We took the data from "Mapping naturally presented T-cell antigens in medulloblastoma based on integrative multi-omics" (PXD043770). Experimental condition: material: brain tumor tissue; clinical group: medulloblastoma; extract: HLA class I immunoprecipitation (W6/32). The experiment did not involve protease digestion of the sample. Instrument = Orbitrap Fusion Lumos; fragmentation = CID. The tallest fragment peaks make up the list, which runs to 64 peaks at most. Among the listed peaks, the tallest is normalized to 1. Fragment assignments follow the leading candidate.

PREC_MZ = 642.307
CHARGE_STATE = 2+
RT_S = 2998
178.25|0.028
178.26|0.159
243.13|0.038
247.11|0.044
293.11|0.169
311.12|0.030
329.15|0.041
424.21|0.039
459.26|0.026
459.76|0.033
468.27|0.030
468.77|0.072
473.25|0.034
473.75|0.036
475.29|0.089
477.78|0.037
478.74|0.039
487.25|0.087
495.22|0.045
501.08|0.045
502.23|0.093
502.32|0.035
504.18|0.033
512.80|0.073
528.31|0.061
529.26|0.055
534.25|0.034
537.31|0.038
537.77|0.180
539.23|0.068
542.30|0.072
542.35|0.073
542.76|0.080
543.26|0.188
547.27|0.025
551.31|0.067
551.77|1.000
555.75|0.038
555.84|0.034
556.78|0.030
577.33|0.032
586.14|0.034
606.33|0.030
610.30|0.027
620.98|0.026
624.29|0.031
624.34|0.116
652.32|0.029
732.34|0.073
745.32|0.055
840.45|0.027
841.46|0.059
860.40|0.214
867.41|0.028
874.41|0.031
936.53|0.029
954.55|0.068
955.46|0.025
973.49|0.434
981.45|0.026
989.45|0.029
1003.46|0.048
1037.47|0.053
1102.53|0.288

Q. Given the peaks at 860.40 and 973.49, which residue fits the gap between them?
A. Gap: 113.09 | Match: leucine or isoleucine (L/I) | Residue mass: 113.08

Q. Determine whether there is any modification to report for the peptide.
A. No reportable modification.

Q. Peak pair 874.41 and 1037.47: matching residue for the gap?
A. With a residue mass of 163.06, tyrosine (Y) matches the gap of 163.06.

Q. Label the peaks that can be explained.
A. 243.13 = internal-LE, 293.11 = y2-H2O, 311.12 = y2, 424.21 = y3, 478.74 = b8-NH3 2+, 487.25 = b8 2+, 529.26 = b4-H2O, 534.25 = y4-H2O, 542.76 = b9-H2O 2+, 543.26 = b9-NH3 2+, 547.27 = b4, 551.77 = b9 2+, 732.34 = b6, 860.40 = b7, 874.41 = y7, 973.49 = b8, 1037.47 = y8, 1102.53 = b9

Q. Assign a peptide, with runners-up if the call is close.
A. VFYHGQQLEY
Estimated confidence: 99%
Competing matches: nothing close

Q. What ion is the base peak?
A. At m/z 551.77 the ion is b9 2+, which denotes the first 9 residues (VFYHGQQLE), charge 2+.